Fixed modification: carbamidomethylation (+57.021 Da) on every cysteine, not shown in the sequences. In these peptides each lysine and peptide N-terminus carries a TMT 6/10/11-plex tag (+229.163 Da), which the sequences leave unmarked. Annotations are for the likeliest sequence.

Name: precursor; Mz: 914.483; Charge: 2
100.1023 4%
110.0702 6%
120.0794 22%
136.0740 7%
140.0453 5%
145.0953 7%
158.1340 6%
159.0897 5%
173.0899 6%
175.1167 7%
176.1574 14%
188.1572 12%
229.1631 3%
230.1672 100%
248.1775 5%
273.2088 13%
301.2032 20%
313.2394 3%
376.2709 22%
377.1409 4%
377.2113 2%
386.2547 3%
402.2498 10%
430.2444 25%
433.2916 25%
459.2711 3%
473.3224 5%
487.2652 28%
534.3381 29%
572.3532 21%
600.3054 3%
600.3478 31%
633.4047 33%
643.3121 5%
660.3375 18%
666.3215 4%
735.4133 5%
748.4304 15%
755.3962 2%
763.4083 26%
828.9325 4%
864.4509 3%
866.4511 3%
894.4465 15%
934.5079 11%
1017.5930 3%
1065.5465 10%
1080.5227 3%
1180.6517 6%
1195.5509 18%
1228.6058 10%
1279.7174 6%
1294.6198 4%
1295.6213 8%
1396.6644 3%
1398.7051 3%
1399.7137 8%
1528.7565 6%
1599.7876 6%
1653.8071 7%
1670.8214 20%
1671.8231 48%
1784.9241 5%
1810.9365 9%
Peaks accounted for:
- 136.0740: immonium Y
- 159.0897: immonium W
- 230.1672: intact tag
- 273.2088: a1
- 301.2032: b1
- 376.2709: y1
- 402.2498: a2
- 430.2444: b2
- 433.2916: y2
- 459.2711: a3
- 487.2652: b3
- 534.3381: y3
- 572.3532: a4
- 600.3478: b4
- 633.4047: y4
- 735.4133: a5
- 748.4304: y5
- 763.4083: b5
- 866.4511: a6
- 894.4465: b6
- 934.5079: y6
- 1065.5465: y7
- 1080.5227: b7
- 1195.5509: b8
- 1228.6058: y8
- 1294.6198: b9
- 1398.7051: y10
Proposed peptides: {"AEGIYMWDVTGK": 0.99}
Modified residues: only the fixed ones | Formula: C78[13C]8H132N16[15N]2O23S | Calculated monoisotopic mass: 1826.9643 Da | Protein's organism: Nematostella vectensis

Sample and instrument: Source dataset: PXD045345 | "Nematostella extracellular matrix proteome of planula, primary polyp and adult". The sample comes from Nematostella vectensis. Sample conditions: material: decellularized mesoglea (extracellular matrix). Digestion: trypsin. Run on Q Exactive.